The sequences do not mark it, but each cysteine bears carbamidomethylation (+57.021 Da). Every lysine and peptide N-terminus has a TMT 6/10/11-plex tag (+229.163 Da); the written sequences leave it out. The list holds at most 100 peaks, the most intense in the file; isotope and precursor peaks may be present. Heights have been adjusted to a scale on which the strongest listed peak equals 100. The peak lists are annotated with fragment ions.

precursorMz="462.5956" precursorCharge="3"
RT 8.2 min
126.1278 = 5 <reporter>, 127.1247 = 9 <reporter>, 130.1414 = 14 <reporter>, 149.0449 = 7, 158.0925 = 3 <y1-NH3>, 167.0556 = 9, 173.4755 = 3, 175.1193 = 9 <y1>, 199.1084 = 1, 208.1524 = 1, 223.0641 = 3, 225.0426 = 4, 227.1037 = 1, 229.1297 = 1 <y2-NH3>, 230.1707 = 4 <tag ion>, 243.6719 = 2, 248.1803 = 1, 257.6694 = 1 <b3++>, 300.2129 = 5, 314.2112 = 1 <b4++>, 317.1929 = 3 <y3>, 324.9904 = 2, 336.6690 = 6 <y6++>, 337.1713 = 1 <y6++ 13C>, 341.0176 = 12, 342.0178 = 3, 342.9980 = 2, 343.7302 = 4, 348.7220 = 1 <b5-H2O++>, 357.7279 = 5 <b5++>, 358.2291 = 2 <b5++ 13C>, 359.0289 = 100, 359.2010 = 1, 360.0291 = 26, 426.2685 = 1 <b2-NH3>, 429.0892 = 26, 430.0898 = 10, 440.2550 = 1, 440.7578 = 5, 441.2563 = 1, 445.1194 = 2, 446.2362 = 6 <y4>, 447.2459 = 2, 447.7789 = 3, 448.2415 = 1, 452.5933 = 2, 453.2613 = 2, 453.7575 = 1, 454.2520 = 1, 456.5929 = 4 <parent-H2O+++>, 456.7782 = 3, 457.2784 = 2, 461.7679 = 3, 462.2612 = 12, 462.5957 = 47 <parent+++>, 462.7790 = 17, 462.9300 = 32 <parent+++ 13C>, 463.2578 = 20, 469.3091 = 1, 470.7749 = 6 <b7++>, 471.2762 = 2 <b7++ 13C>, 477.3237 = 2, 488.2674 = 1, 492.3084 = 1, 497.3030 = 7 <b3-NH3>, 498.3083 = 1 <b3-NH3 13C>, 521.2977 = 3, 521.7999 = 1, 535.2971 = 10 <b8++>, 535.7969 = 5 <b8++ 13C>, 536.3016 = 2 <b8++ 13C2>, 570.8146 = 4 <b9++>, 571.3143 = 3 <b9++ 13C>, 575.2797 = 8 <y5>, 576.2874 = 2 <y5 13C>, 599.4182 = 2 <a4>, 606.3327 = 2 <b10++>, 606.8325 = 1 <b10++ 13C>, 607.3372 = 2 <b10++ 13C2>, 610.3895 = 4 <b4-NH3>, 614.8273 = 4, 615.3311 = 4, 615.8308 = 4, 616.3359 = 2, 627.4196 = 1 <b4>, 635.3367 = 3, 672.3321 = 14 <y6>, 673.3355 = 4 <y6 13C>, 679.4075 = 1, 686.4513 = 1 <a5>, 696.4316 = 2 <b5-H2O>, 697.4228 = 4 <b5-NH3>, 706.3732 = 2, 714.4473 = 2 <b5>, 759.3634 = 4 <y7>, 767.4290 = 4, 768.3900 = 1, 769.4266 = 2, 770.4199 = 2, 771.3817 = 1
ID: RGALSPEEAAR
Conf.: very strong
Lower-ranked matches: none found
Mods: only the fixed ones
Formula: C55[13C]4H101N18[15N]O19
Calculated monoisotopic mass: 1384.7626 Da
Mass error: +1.7 ppm
Cleavages seen: 8 of 10
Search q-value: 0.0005
From protein: YdbS-like PH domain-containing protein (CHLRE_01g025350v5, A0A2K3E6F2)
Protein's organism: Chlamydomonas reinhardtii

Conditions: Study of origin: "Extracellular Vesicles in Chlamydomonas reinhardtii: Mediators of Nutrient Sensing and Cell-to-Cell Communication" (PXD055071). In terms of species, the sample is from Chlamydomonas reinhardtii. The peptides result from digestion with trypsin. The peptide ions were fragmented by HCD; the mass spectrometer was Orbitrap Fusion.